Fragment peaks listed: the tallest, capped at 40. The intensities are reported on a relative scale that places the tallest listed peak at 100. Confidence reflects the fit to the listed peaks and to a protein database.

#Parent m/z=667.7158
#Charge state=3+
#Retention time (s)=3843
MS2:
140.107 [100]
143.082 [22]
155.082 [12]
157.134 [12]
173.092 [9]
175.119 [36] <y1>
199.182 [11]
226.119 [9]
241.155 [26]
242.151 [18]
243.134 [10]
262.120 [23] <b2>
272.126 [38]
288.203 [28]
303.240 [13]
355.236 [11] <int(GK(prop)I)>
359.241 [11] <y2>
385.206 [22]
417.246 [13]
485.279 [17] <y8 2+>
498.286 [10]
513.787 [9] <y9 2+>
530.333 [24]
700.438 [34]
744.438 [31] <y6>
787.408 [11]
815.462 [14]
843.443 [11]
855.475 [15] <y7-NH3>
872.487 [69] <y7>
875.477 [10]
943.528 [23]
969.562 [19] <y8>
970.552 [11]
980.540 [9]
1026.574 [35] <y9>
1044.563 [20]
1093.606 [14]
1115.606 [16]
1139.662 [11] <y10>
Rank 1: FNFVGK(prop)ILGPQGNTIK(prop)R
Certainty: very likely, 90%
Competing matches: -
Backbone bonds with an ion: 8 of 16
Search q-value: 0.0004
From protein: KH domain-containing, RNA-binding, signal transduction-associated protein 1 (KHDRBS1, Q07666)
Position in protein: 170-186
Precursor neutral mass: 2000.126 Da

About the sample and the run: Biological source: Homo sapiens. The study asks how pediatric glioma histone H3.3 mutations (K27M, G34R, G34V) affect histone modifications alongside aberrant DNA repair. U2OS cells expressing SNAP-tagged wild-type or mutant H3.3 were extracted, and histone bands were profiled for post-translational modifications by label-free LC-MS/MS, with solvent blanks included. Digestion of the proteins employed trypsin. The instrument was Q Exactive HF, and the fragmentation method was HCD.